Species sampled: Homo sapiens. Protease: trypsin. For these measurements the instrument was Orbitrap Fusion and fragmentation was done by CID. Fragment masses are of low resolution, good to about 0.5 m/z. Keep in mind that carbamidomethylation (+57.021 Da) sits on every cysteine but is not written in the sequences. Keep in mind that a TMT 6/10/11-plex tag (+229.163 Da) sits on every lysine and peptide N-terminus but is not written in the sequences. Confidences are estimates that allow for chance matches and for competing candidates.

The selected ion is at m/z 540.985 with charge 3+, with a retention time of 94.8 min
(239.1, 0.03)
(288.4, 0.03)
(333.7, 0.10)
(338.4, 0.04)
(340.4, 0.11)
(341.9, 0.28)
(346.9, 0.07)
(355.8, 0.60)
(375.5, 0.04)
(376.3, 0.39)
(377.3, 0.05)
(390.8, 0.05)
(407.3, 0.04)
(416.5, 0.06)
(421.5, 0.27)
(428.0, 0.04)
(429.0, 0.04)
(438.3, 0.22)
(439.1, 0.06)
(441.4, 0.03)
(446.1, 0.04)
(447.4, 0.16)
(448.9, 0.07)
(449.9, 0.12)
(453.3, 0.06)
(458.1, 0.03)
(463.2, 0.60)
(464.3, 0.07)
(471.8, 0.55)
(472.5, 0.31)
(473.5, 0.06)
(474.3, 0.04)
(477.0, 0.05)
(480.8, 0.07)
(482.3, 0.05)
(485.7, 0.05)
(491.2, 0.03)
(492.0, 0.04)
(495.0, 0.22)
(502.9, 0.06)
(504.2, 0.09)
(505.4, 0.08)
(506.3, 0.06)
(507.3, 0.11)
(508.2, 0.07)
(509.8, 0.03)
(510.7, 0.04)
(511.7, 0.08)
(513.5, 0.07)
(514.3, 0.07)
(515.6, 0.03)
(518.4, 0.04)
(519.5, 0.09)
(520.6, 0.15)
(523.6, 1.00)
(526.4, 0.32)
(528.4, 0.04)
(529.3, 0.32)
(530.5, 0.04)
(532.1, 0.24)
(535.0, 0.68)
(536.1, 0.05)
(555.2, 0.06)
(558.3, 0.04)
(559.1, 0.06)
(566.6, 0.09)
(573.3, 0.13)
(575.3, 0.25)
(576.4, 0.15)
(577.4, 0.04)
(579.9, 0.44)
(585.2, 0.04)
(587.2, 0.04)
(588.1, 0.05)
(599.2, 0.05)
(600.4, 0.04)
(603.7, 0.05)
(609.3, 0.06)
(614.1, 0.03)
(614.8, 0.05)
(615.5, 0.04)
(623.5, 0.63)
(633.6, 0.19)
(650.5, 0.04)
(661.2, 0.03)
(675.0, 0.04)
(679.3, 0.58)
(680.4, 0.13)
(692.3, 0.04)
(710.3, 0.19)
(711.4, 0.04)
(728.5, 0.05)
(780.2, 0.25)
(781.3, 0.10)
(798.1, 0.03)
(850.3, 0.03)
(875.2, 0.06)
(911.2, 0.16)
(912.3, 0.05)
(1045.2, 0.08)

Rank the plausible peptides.
QLQEM[Oxidation]LGLSK, probability 99%

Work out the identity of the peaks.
[(523.6, "b7 2+"), (535.0, "prec-H2O 3+"), (623.5, "b9 2+"), (463.2, "y2"), (579.9, "b8 2+"), (376.3, "y1"), (495.0, "b6 2+"), (438.3, "b5 2+ or y6-H2O 2+"), (633.6, "y4"), (710.3, "b4-H2O"), (447.4, "y6 2+"), (511.7, "y7 2+"), (464.3, "y2 13C"), (377.3, "y1 13C"), (728.5, "b4")]